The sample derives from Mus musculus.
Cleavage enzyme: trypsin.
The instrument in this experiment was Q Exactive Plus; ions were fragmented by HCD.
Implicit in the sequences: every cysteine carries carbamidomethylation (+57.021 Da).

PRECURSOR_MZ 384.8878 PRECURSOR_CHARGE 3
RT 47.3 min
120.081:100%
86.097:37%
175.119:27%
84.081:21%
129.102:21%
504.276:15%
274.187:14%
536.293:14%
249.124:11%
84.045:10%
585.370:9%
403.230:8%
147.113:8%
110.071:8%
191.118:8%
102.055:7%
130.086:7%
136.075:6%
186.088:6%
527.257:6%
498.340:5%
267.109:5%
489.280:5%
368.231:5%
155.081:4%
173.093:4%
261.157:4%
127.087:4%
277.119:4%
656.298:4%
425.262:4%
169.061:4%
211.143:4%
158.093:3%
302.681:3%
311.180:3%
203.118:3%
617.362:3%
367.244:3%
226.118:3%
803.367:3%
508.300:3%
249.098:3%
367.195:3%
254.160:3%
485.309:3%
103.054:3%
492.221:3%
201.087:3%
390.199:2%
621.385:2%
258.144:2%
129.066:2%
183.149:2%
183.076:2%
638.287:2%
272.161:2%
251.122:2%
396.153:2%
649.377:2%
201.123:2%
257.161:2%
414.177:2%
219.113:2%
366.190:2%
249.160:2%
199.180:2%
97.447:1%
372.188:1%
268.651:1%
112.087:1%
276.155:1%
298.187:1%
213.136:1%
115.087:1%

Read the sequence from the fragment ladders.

The precursor sits at m/z 384.8878 with charge 3+, so the neutral mass is 1151.642 Da.

Starting from water plus a proton (19.018), the y series reads from the C-terminus:
y1 175.119: +156.101 = R
y2 274.187: +99.068 = V
y3 403.230: +129.043 = E
y4 504.276: +101.046 = T
y5 617.362: +113.086 = L/I
From: last y ion; to: whole peptide (MH+); difference: 535.29 = a gap (residues unknown)

Reading the b ions from the N-terminus, with a proton (1.007) as the start:
b2 155.081: +154.074 = maybe G + P; order not shown
b3 311.180: +156.099 = R
b5 536.293: +225.113 = maybe P + Q; order not shown
b6 649.377: +113.084 = L/I

Sequence with mass gaps: [gap 154.074]R[gap 225.113]LTEVR. Each L may be isoleucine.

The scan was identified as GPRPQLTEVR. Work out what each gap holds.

The gap of 154.074 is GP, calculated 154.074.
The gap of 225.113 is PQ, calculated 225.111.
Whole peptide: calculated 1151.641 Da, measured 1151.642.

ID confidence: high, 99%
What each peak is: 175.12 = y1 +R, 274.19 = y2 +V, 403.23 = y3 +E, 504.28 = y4 +T, 617.36 = y5 +L, 155.08 = b2 +GP, 311.18 = b3 +R, 536.29 = b5 +PQ, 268.65 = b5^2+, 649.38 = b6 +L, 158.09 = y1-NH3, 257.16 = y2-NH3, 127.09 = a2, 508.30 = a5, 621.39 = a6, 84.05 = Imm-E-H2O, 86.10 = Imm-L/I, 102.06 = Imm-E, 112.09 = Imm-R-NH3
Likely interfering peptide: FEAFEHENK [z=3] - 147.11 = y1, 261.16 = y2, 277.12 = b2, 390.20 = y3, 527.26 = y4, 656.30 = y5, 803.37 = y6